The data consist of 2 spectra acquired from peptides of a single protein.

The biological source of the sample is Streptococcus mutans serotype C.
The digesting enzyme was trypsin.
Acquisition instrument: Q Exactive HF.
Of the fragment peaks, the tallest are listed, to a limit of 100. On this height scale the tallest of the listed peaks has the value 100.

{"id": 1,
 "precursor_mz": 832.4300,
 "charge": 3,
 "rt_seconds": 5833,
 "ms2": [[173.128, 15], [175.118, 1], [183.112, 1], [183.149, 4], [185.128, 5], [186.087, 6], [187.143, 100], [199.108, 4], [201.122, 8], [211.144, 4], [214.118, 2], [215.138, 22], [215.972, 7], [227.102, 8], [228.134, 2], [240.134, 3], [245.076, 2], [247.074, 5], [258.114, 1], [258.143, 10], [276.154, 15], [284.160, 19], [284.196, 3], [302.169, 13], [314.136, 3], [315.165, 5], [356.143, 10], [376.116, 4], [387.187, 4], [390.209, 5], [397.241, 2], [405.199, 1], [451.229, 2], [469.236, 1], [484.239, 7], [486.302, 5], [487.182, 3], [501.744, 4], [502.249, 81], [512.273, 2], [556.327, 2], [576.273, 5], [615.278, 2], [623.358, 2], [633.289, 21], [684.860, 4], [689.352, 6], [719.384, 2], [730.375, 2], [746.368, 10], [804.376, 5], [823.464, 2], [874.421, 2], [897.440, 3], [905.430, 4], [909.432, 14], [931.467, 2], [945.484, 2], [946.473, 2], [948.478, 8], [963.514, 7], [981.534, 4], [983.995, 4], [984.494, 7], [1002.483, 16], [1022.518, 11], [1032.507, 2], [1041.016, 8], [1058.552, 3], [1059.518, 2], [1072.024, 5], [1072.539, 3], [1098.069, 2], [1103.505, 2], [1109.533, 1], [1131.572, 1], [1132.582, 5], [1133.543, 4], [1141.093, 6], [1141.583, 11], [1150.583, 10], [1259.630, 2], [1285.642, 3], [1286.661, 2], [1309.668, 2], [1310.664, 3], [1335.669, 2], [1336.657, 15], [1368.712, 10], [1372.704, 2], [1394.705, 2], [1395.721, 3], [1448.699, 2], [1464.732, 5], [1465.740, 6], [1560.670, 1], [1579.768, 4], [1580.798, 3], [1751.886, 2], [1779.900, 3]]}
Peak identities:
173.128 → internal IS-CO
183.112 → internal IS-H2O
186.087 → internal NA
187.143 → a2
199.108 → internal PE-CO
201.122 → internal IS
215.138 → b2
227.102 → internal PE
228.134 → internal IN
258.143 → y2-H2O
276.154 → y2
284.160 → b3-H2O
302.169 → b3
315.165 → internal SIN
356.143 → internal PEE
387.187 → y3-H2O
397.241 → b4-H2O
405.199 → y3
484.239 → y4-H2O
487.182 → internal MPEE
502.249 → y4
512.273 → b5-NH3
615.278 → y5-H2O
633.289 → y5
746.368 → y6
909.432 → y7
948.478 → y16++
983.995 → y17++
984.494 → y17++ iso1
1022.518 → y8
1032.507 → y18-NH3++
1041.016 → y18++
1133.543 → y9-NH3
1150.583 → y9
1336.657 → y10
1464.732 → y11
1465.740 → y11 iso1
1751.886 → y14
Candidates, best first:
1) TISINAGSSSLKWQLYLMPEEK (confident)

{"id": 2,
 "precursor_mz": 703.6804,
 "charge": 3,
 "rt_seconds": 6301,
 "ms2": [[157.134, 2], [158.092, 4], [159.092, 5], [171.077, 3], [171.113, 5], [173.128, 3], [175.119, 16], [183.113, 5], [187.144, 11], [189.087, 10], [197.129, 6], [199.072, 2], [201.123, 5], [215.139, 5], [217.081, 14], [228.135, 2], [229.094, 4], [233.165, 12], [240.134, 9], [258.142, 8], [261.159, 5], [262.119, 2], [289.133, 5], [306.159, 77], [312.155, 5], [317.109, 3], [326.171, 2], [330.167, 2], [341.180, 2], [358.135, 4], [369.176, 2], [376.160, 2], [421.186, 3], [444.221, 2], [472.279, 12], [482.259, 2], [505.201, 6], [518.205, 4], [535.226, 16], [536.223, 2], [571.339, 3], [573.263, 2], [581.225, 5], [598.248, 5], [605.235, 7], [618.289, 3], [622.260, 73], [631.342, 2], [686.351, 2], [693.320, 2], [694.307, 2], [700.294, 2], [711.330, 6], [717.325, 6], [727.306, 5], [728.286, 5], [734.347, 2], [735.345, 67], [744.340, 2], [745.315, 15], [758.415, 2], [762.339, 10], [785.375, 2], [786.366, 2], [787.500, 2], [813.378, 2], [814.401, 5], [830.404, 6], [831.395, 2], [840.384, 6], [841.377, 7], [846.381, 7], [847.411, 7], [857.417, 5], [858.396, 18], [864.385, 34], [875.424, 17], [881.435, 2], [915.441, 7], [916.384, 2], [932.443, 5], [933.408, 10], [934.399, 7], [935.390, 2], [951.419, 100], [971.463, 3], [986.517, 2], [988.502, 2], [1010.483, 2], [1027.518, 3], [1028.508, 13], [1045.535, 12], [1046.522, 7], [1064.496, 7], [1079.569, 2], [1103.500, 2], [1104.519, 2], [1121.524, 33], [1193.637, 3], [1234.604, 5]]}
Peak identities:
158.092 → y1-NH3
171.113 → internal GL
173.128 → internal IS-CO
175.119 → y1
183.113 → internal IS-H2O
189.087 → internal ES-CO
199.072 → internal ES-H2O
201.123 → internal IS
217.081 → internal ES
229.094 → internal NN
233.165 → a2
240.134 → internal SGL-H2O
258.142 → internal SGL
261.159 → b2
262.119 → internal FN
289.133 → y2-NH3
306.159 → y2
312.155 → internal ISE-H2O
317.109 → internal SND
330.167 → internal ISE
358.135 → internal NNE
376.160 → internal FNN
421.186 → y3
505.201 → internal FNNE
518.205 → y4-NH3
535.226 → y4
605.235 → y5-NH3
618.289 → b5
622.260 → y5
734.347 → a7
735.345 → y6
745.315 → b7-NH3
762.339 → b7
846.381 → y7-H2O
857.417 → b8-H2O
858.396 → b8-NH3
864.385 → y7
875.424 → b8
933.408 → y8-H2O
934.399 → y8-NH3
951.419 → y8
988.502 → b9
1027.518 → b10-H2O
1028.508 → b10-NH3
1045.535 → b10
1064.496 → y9
1121.524 → y10
1234.604 → y11
Candidates, best first:
1) IFNNESGLLGISELSNDMR (confident)

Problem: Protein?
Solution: Acetate kinase (ackA, Q8DS57).

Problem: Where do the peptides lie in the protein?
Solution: TISINAGSSSLKWQLYLMPEEK (4-25), IFNNESGLLGISELSNDMR (268-286).

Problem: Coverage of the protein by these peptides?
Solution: Covered: 41 of 399 residues = 10%.